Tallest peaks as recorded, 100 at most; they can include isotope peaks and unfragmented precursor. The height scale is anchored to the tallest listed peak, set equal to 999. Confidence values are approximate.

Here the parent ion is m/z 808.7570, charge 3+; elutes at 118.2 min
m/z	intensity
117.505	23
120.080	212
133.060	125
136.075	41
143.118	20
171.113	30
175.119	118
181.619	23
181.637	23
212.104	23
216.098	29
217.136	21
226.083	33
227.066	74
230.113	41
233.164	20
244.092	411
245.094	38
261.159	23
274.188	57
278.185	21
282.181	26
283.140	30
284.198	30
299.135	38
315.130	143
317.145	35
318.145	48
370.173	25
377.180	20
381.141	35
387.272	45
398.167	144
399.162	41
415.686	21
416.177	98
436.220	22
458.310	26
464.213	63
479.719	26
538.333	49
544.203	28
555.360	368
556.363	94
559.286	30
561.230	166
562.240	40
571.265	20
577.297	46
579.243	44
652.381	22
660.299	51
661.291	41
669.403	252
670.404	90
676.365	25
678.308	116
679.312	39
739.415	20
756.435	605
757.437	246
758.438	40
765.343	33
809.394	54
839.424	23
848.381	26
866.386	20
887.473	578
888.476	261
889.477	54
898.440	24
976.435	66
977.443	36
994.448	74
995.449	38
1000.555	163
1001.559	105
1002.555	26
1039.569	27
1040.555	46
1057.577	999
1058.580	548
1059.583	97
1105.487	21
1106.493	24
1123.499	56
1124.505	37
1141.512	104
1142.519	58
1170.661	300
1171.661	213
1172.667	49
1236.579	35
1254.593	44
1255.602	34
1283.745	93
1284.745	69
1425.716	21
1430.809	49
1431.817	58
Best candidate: DQATYVSTQFLIGLMSNPALVR - secure, 99%
Mods: none; Formula: C108H174N28O33S; Monoisotopic mass: 2423.2519 Da; Mass error: -1.1 ppm; Bond coverage: 20 of 21; Observed mass: 2423.249 Da; Stretches of unproven order: D1-Q2
Matched peaks:
175.119 y1
274.188 y2
387.272 y3
458.310 y4
555.360 y5
278.185 y5++
669.403 y6
756.435 y7
887.473 y8
1000.555 y9
1057.577 y10
1170.661 y11
1283.745 y12
1430.809 y13
244.092 b2
315.130 b3
416.177 b4
579.243 b5
678.308 b6
765.343 b7
866.386 b8
994.448 b9
1141.512 b10
1254.593 b11
538.333 y5-NH3
652.381 y6-NH3
739.415 y7-NH3
1039.569 y10-H2O
1040.555 y10-NH3
226.083 b2-H2O
227.066 b2-NH3
398.167 b4-H2O
561.230 b5-H2O
660.299 b6-H2O
661.291 b6-NH3
848.381 b8-H2O
976.435 b9-H2O
1123.499 b10-H2O
1236.579 b11-H2O
216.098 a2
143.118 internal IG-CO
171.113 internal IG
212.104 internal NP
230.113 internal TQ
233.164 internal FL-CO
261.159 internal FL
282.181 internal PAL
283.140 internal NPA
284.198 internal LIG
299.135 internal SNP
317.145 internal STQ
370.173 internal SNPA
377.180 internal TQF
464.213 internal QATY
120.080 immonium F
136.075 immonium Y
245.094 b2 isotope
556.363 y5 isotope
670.404 y6 isotope
679.312 b6 isotope
757.437 y7 isotope
758.438 y7 2nd isotope
888.476 y8 isotope
889.477 y8 2nd isotope
977.443 b9-H2O isotope
995.449 b9 isotope
1001.559 y9 isotope
1002.555 y9 2nd isotope
1058.580 y10 isotope
1059.583 y10 2nd isotope
1124.505 b10-H2O isotope
1142.519 b10 isotope
1171.661 y11 isotope
1172.667 y11 2nd isotope
1255.602 b11 isotope
1284.745 y12 isotope
1431.817 y13 isotope

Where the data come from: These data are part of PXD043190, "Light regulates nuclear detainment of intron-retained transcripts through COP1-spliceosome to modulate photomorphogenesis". The analysed material came from Arabidopsis thaliana. The sample: genotype: DCS3 overexpression (HA tag); treatment: immunoprecipitation bait DCS3 (HA tag). Digestion enzyme: trypsin. Setup: Orbitrap Fusion, HCD.